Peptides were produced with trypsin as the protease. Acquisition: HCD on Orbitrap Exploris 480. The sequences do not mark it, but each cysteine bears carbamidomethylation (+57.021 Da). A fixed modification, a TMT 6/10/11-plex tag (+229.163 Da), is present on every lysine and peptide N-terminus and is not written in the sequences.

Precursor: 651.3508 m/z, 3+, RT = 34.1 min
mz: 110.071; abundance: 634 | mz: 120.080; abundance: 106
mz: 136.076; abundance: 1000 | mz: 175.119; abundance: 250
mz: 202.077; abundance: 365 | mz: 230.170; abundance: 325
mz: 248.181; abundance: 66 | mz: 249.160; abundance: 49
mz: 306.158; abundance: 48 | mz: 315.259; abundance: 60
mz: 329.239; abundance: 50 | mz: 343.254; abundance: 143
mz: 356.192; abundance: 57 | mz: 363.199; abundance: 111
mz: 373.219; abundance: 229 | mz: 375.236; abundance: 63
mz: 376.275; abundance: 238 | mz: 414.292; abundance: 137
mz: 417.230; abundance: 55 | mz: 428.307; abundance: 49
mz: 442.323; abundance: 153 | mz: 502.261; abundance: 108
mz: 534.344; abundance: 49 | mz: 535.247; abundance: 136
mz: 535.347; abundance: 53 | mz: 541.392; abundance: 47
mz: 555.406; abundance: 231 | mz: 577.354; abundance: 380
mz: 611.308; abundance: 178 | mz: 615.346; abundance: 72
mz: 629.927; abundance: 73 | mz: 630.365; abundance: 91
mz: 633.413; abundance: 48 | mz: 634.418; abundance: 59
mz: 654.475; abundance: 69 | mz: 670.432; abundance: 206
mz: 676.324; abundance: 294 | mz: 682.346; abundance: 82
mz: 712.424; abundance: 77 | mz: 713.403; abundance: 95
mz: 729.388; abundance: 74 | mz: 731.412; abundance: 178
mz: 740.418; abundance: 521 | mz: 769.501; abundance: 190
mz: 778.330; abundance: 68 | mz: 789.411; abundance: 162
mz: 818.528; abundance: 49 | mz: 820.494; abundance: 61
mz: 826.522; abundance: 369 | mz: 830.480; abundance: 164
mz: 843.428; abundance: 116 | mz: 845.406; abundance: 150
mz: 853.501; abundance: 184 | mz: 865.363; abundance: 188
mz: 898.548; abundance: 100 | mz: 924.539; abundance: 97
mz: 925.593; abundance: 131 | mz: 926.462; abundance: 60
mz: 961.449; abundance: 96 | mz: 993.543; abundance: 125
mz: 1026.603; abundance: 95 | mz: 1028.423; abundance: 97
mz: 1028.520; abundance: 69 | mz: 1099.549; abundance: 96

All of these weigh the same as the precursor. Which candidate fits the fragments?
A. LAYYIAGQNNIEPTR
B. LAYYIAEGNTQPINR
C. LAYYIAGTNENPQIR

A fits best. A count of matched b and y ions gives 14 for A, 9 for B and 9 for C.

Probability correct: 99%
Matched peaks: 136.076 is immonium Y, 175.119 is y1, 230.170 is whole tag, 315.259 is a1, 343.254 is b1, 356.192 is y3-17, 373.219 is y3, 414.292 is b2, 502.261 is y4, 577.354 is b3, 615.346 is y5, 712.424 is a4, 729.388 is y6, 740.418 is b4, 843.428 is y7, 853.501 is b5, 924.539 is b6, 1028.520 is y9, 1099.549 is y10